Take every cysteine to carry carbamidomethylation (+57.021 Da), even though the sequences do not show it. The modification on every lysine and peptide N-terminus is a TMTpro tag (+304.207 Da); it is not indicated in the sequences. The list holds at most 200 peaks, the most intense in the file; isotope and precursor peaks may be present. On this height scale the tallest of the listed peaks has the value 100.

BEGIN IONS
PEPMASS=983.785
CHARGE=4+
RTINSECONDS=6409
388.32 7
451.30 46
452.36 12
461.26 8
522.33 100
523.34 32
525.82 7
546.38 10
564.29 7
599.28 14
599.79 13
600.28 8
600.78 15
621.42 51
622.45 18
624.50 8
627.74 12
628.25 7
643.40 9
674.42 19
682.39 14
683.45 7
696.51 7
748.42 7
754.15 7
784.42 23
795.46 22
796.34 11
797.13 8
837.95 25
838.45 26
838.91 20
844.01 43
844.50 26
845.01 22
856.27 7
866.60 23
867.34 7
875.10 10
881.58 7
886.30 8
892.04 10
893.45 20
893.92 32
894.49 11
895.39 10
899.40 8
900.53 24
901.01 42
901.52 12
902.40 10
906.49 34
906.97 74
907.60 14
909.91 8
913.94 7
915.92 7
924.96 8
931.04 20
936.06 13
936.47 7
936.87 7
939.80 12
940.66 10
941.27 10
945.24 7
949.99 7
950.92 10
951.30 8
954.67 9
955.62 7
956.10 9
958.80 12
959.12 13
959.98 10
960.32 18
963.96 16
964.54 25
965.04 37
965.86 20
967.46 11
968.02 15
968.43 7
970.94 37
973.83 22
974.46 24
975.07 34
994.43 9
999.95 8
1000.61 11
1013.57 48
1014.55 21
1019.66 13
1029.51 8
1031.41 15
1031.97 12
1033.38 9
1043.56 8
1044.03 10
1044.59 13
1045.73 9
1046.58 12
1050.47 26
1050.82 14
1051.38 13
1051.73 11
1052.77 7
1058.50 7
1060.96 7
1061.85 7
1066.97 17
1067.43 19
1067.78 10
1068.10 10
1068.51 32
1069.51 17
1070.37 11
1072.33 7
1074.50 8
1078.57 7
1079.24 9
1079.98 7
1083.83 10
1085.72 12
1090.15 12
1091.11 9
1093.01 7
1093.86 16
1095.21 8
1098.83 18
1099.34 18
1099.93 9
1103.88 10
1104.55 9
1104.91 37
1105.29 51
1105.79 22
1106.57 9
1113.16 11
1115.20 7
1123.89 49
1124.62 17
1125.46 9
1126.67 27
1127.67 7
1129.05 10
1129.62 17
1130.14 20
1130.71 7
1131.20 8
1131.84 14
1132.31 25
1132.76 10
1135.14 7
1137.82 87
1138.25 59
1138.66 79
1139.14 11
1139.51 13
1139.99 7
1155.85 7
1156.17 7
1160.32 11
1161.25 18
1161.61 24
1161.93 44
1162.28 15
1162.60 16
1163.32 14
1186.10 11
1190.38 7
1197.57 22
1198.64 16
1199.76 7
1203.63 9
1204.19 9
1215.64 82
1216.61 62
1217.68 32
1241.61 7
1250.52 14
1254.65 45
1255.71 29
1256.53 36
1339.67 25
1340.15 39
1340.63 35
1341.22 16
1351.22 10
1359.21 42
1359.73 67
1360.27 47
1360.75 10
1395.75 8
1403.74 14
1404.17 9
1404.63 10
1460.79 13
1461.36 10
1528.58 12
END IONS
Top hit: TLYLADSFPTNFGDSAGALKQINDYVAK (confidence 99%)
Bonds covered: 16 of 27; Neutral mass: 3931.111 Da; Residues the ladder does not order: T1-Y3, A5-S7, P9-F12, G13-D14, A16-A18, N23-D24
Peak annotations:
  522.33 y2
  1215.64 b8
  1359.73 y20++
  1216.61 b8 isotope
  621.42 y3
  1123.89 b19++
  1013.57 y6
  451.30 y1
  1254.65 y8
  844.01 y9++
  1340.15 b20++
  906.49 y20+++
  523.34 y2 isotope
  1068.51 b7
  1255.71 y8 isotope
  1126.67 y7
  784.42 y4
  866.60 b5 or b13++
  795.46 b4
  1014.55 y6 isotope
  622.45 y3 isotope
  1066.97 b18++
  1069.51 b7 isotope
  1129.62 y16++
  1403.74 b21++
  682.39 b3
  452.36 y1 isotope
  967.46 b15++
  796.34 b4 isotope
  1043.56 y14++
  1395.75 b10-H2O
  683.45 b3 isotope
  881.58 y5-H2O
  1127.67 y7 isotope

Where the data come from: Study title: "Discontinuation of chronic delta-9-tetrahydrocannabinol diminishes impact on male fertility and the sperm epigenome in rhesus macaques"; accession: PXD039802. Species sampled: Macaca mulatta. Sample details: run type: fraction series; material: seminal fluid; mixed conditions: pre-THC, moderate THC, heavy THC and post-discontinuation samples plus pooled reference. Proteins were proteolysed with trypsin. Spectra from Orbitrap Fusion. Expect fragment mass errors of up to 0.5 m/z.